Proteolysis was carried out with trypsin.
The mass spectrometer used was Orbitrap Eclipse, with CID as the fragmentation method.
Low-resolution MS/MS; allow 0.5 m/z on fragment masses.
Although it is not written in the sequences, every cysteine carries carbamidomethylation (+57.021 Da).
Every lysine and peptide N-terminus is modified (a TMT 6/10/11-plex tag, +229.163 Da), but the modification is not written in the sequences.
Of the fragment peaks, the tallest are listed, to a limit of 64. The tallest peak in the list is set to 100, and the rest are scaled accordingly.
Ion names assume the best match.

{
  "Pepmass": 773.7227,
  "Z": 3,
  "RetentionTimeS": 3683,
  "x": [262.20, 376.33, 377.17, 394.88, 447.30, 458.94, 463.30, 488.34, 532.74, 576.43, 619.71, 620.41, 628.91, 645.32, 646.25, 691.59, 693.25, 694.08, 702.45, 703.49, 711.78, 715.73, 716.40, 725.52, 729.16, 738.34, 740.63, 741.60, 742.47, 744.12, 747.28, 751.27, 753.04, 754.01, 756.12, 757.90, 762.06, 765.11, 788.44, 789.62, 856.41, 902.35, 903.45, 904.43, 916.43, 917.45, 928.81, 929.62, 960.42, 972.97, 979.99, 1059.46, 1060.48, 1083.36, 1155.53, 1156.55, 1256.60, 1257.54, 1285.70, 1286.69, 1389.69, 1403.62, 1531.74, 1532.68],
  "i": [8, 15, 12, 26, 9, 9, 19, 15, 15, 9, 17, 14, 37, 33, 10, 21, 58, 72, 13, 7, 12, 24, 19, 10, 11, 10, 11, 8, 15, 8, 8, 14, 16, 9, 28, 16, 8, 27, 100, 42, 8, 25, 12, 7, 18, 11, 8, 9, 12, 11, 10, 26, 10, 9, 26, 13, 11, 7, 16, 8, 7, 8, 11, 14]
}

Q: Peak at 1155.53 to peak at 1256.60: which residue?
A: The interval measures 101.07 and matches threonine (T), residue mass 101.05.

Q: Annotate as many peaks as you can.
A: y1 376.33, y2 463.30, y3 576.43, y5 788.44, y5++ 394.88, y6 916.43, y6++ 458.94, b8 1155.53, b9 1256.60, b9++ 628.91, b10 1403.62, b10++ 702.45, b11 1531.74, b14++ 928.81, b10-H2O++ 693.25, y5 M+1 789.62, y6 M+1 917.45, b8 M+1 1156.55, b9 M+1 1257.54

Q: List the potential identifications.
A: SGEDYTCITFQPDLSK
ID confidence: 0.99

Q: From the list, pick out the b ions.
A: b8, b9, b10, b11 and b14.

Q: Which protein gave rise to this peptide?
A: DNA topoisomerase 2-alpha (Top2a, Q01320), residues 209 to 224.

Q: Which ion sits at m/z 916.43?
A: The annotation at m/z 916.43 is y6, which stands for the last 6 residues (QPDLSK), charge 1+.